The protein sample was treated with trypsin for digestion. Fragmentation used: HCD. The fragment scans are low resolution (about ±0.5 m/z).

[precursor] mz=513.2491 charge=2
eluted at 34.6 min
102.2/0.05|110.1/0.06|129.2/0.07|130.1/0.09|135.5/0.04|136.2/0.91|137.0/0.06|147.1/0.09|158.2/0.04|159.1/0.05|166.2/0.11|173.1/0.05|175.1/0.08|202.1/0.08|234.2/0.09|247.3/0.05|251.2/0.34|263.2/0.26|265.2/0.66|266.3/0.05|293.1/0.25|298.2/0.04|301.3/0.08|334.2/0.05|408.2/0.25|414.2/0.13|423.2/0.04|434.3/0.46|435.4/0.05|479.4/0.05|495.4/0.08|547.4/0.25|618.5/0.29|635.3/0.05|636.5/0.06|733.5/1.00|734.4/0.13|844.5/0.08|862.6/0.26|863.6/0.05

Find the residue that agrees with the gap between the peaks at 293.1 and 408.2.
Gap of 115.1 observed, consistent with residue mass 115.0 for aspartate (D).

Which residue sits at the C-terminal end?
R = arginine.

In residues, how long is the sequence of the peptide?
Residues: 9.

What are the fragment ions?
733.5 y7, 265.2 a2, 434.3 y4, 618.5 y6, 862.6 y8, 547.4 y5, 293.1 b2, 408.2 b3, 734.4 y7 13C, 844.5 y8-H2O, 175.1 y1, 479.4 b4, 435.4 y4 13C, 863.6 y8 13C, 158.2 y1-NH3

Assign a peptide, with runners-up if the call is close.
YEDALSTAR
How sure: 0.99